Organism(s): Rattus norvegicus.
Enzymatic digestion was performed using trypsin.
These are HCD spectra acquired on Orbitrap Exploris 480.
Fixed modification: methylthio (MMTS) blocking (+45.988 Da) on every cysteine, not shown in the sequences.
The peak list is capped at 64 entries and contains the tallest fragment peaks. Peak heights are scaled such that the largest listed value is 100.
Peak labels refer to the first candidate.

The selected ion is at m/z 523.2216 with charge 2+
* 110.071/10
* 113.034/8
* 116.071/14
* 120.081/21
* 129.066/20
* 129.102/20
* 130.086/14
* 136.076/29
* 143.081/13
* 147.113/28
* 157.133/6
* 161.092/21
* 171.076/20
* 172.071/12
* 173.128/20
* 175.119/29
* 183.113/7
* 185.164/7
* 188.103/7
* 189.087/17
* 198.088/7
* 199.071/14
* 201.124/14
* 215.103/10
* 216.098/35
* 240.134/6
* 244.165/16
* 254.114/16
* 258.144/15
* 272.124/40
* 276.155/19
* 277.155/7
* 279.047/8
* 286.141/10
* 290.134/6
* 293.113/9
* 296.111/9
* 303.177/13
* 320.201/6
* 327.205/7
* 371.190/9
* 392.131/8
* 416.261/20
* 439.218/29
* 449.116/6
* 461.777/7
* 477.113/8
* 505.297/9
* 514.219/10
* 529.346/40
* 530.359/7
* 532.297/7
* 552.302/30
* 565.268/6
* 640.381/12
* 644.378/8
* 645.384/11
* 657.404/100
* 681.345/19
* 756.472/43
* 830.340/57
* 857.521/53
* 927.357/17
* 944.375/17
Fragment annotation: 147.11 y1 +K | 276.16 y2 +E | 439.22 y3 +Y | 552.30 y4 +L | 681.35 y5 +E | 830.34 y6 +C | 216.10 b2 +TN | 129.10 y1-H2O | 130.09 y1-NH3 | 258.14 y2-H2O | 927.36 y7-NH3 | 198.09 b2-H2O | 199.07 b2-NH3 | 477.11 b4-NH3 | 188.10 a2 | 514.22 precursor-H2O^2 | 392.13 int(CEL) | 136.08 imm. Y
Match: TNCELYEK
Conf.: 0.99
Calculated mass: 1044.4256 Da
Mass error: +2.9 ppm
Matched intensity: 33%
Protein: Albumin (Alb, P02770)
Location: 414-421
Species: Rattus norvegicus
Precursor neutral mass: 1044.429 Da
Order taken from the database: T1-N2